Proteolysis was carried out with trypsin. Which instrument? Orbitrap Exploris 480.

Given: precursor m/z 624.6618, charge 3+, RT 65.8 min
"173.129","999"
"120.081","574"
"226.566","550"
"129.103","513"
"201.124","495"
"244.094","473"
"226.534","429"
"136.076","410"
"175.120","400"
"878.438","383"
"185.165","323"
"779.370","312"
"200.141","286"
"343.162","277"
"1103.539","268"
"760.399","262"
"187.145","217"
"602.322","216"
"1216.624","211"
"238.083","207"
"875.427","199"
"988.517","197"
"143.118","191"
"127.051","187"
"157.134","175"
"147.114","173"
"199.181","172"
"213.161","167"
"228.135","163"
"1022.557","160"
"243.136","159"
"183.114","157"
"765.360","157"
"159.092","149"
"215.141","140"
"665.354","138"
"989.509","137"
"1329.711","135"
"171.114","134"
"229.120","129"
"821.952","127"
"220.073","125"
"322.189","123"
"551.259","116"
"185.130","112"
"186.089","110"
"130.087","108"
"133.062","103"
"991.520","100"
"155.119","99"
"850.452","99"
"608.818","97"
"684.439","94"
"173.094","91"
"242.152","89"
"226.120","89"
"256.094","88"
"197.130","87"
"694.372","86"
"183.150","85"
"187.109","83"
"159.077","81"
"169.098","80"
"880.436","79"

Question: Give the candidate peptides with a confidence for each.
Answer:
- TVDQVLLDLDGTPDKSR: almost certain

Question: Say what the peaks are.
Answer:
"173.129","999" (a2)
"120.081","574" (none)
"226.566","550" (none)
"129.103","513" (none)
"201.124","495" (b2)
"244.094","473" (none)
"226.534","429" (none)
"136.076","410" (none)
"175.120","400" (y1)
"878.438","383" (none)
"185.165","323" (none)
"779.370","312" (none)
"200.141","286" (none)
"343.162","277" (internal VDQ)
"1103.539","268" (y10)
"760.399","262" (y7)
"187.145","217" (none)
"602.322","216" (y5)
"1216.624","211" (y11)
"238.083","207" (none)
"875.427","199" (y8)
"988.517","197" (y9)
"143.118","191" (none)
"127.051","187" (none)
"157.134","175" (none)
"147.114","173" (none)
"199.181","172" (none)
"213.161","167" (none)
"228.135","163" (none)
"1022.557","160" (none)
"243.136","159" (none)
"183.114","157" (b2-H2O)
"765.360","157" (none)
"159.092","149" (none)
"215.141","140" (none)
"665.354","138" (y12 2+)
"989.509","137" (none)
"1329.711","135" (y12)
"171.114","134" (none)
"229.120","129" (none)
"821.952","127" (none)
"220.073","125" (none)
"322.189","123" (none)
"551.259","116" (none)
"185.130","112" (none)
"186.089","110" (none)
"130.087","108" (none)
"133.062","103" (none)
"991.520","100" (none)
"155.119","99" (none)
"850.452","99" (none)
"608.818","97" (y11 2+)
"684.439","94" (none)
"173.094","91" (none)
"242.152","89" (none)
"226.120","89" (none)
"256.094","88" (none)
"197.130","87" (none)
"694.372","86" (none)
"183.150","85" (none)
"187.109","83" (none)
"159.077","81" (none)
"169.098","80" (none)
"880.436","79" (none)

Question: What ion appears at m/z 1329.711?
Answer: Assignment for m/z 1329.711: y12, i.e. the last 12 residues (LLDLDGTPDKSR), charge 1+.

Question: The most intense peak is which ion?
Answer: The peak at m/z 173.129 is assigned to a2, which represents the first 2 residues (TV), charge 1+, minus CO.